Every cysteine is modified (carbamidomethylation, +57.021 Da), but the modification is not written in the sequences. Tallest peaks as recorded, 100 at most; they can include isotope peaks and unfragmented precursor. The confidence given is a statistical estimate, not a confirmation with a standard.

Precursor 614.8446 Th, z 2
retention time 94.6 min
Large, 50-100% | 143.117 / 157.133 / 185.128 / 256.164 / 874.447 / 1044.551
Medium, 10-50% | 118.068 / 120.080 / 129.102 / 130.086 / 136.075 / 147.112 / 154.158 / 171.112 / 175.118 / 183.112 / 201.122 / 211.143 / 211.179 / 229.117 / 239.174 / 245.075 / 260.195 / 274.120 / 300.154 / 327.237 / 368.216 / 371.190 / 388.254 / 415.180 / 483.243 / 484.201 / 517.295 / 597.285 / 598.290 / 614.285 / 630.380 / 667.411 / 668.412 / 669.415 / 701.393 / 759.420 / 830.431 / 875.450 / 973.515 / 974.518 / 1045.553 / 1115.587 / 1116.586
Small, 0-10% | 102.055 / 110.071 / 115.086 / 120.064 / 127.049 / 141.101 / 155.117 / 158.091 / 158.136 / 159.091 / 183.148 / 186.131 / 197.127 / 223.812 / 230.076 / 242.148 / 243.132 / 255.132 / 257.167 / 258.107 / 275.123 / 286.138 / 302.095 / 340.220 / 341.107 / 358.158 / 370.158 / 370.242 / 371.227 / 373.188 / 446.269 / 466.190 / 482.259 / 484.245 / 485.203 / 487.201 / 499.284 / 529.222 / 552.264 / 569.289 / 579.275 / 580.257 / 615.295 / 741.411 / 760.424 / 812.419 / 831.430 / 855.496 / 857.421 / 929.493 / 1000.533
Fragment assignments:
147.112,y1
260.195,y2
388.254,y3
517.295,y4
630.380,y5
759.420,y6
874.447,y7
973.515,y8
1044.551,y9
1115.587,y10
185.128,b2
256.164,b3
129.102,y1-H2O
130.086,y1-NH3
370.242,y3-H2O
371.227,y3-NH3
499.284,y4-H2O
741.411,y6-H2O
857.421,y7-NH3
157.133,a2
143.117,AV-CO internal
171.112,AV internal
242.148,QL internal
243.132,EL internal
245.075,DE internal
258.107,EQ internal
286.138,AVD internal
358.158,DEL internal
371.190,LEQ internal
415.180,AVDE internal
487.201,DELE internal
102.055,E immonium
158.136,a2 iso1
186.131,b2 iso1
257.167,b3 iso1
760.424,y6 iso1
875.450,y7 iso1
974.518,y8 iso1
1045.553,y9 iso1
1116.586,y10 iso1
Peptide candidates:
  LAAVDELEQLK, confident
Modifications: none; Chemical formula: C54H93N13O19; Calculated monoisotopic mass: 1227.6711 Da; Error: +2.9 ppm; Precursor neutral mass: 1227.675 Da; Residues the ladder does not order: none

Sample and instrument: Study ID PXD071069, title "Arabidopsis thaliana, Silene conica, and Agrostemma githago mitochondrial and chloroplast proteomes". Sample details: organism: Arabidopsis thaliana; strain: Col-0; material: purified chloroplasts from rosette leaves; time: about 9 weeks after sowing; medium: potting mix, short day (10 h light); extract: PreOmics iST lysis, S-trap tryptic digest. The digest was prepared with trypsin. Instrument and fragmentation method: Q Exactive HF, HCD.